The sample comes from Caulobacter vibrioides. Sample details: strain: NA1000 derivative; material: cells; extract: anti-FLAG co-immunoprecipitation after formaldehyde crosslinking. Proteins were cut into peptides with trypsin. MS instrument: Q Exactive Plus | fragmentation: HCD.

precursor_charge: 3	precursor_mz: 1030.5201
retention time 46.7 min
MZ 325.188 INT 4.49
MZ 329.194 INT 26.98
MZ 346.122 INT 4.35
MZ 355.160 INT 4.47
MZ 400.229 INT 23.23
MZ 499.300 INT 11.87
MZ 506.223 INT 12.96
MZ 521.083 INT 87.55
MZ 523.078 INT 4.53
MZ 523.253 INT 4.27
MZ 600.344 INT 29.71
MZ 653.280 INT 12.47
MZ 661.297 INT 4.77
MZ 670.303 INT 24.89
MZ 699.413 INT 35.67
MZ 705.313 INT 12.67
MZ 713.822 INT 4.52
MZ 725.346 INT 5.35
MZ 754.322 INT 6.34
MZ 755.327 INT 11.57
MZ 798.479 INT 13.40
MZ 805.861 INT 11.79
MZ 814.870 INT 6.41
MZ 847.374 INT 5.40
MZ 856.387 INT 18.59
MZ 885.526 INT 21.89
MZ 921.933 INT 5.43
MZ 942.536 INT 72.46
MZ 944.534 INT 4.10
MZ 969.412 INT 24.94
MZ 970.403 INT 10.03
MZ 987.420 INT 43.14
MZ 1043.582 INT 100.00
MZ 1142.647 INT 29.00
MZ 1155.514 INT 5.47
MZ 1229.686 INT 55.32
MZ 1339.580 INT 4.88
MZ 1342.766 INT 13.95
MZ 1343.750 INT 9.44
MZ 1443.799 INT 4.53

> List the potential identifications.
QPVSEETSEPATTSTTTLSVTGSVVTVAGPR
Match confidence: 0.99
Other contenders: -

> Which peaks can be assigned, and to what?
1043.582 -> y11, 942.536 -> y10, 1229.686 -> y13, 987.420 -> b9, 699.413 -> y7, 600.344 -> y6, 1142.647 -> y12, 329.194 -> y3, 969.412 -> b9-H2O, 670.303 -> b6, 400.229 -> y4, 885.526 -> y9, 1342.766 -> y14, 798.479 -> y8, 653.280 -> b6-NH3, 499.300 -> y5, 970.403 -> b9-NH3, 754.322 -> b7-NH3, 1155.514 -> b11, 1339.580 -> b13-H2O, 1443.799 -> y15, 325.188 -> b3, 346.122 -> int(SEE), 523.253 -> b5-H2O

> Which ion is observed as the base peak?
m/z: 1043.582 | Ion: y11 | Description: the last 11 residues (TGSVVTVAGPR), charge 1+

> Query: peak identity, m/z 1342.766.
The ion y14 accounts for m/z 1342.766: the last 14 residues (LSVTGSVVTVAGPR), charge 1+.

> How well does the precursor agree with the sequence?
The error is -0.9 ppm, given a calculated m/z of 1030.5210.

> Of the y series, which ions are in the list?
y3, y4, y5, y6, y7, y8, y9, y10, y11, y12, y13, y14 and y15.